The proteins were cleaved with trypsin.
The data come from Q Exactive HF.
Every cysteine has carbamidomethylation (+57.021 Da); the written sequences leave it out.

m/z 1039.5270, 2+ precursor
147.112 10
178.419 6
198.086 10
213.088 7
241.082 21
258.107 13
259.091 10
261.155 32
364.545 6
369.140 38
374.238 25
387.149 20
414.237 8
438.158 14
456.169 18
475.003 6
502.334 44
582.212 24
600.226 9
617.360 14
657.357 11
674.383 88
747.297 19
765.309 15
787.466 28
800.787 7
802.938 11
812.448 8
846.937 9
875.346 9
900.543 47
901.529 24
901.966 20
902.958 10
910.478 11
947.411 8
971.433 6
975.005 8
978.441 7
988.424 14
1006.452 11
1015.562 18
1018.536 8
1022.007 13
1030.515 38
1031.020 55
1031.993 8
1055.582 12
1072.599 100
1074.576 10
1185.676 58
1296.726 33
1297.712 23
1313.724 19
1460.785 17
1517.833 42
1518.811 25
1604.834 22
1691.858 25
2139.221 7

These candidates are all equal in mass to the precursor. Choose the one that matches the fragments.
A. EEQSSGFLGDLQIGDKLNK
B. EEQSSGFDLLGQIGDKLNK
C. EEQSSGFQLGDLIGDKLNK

Choice C, EEQSSGFQLGDLIGDKLNK. Looking at matched b and y ions, we get 17 for A, 17 for B and 22 for C.

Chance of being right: 0.99
Annotation: 147.112 = y1 | 241.082 = b2-H2O | 258.107 = int(EQ) | 259.091 = b2 | 261.155 = y2 | 369.140 = b3-H2O | 374.238 = y3 | 387.149 = b3 | 414.237 = int(IGDK) | 456.169 = b4-H2O | 502.334 = y4 | 600.226 = b6-H2O | 617.360 = y5 | 657.357 = y6-NH3 | 674.383 = y6 | 747.297 = b7-H2O | 765.309 = b7 | 787.466 = y7 | 802.938 = y15^2 | 875.346 = b8-H2O | 900.543 = y8 | 901.966 = y17-NH3^2 | 910.478 = y17^2 | 975.005 = y18^2 | 988.424 = b9-H2O | 1006.452 = b9 | 1015.562 = y9 | 1030.515 = parent-H2O^2 | 1031.020 = parent-NH3^2 | 1055.582 = y10-NH3 | 1072.599 = y10 | 1185.676 = y11 | 1296.726 = y12-NH3 | 1313.724 = y12 | 1460.785 = y13 | 1517.833 = y14 | 1604.834 = y15